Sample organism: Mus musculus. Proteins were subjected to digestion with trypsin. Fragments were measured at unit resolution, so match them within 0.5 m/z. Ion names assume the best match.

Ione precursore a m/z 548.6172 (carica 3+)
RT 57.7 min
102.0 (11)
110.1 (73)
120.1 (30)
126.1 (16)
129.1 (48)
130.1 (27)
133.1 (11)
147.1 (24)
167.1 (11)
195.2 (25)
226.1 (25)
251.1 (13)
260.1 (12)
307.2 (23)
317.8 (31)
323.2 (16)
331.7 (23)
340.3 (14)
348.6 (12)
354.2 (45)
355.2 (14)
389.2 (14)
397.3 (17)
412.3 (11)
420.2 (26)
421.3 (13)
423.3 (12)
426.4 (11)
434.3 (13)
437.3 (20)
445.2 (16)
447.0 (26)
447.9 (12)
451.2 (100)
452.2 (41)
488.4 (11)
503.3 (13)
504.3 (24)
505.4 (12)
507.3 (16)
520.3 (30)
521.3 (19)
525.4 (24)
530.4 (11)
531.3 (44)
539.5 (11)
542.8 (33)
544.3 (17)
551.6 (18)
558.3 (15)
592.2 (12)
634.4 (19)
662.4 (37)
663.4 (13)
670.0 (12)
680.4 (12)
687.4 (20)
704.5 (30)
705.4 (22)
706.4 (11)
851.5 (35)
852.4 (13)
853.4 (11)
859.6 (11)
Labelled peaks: 102.0 [a1] | 110.1 [immonium H] | 120.1 [immonium F] | 129.1 [y1-H2O] | 147.1 [y1] | 260.1 [y2] | 397.3 [y3 or b7++] | 426.4 [y6++] | 542.8 [p-H2O+++] | 544.3 [y4] | 551.6 [y8++] | 680.4 [b6] | 687.4 [y5-NH3] | 704.5 [y5] | 851.5 [y6] | 852.4 [y6 isotope]
Best match: EGDKLHLFC(cam)FHLK
Conf.: 0.99
Monoisotopic mass: 1642.8290 Da
Matched intensity: 29%
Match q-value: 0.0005
Neutral mass: 1642.830 Da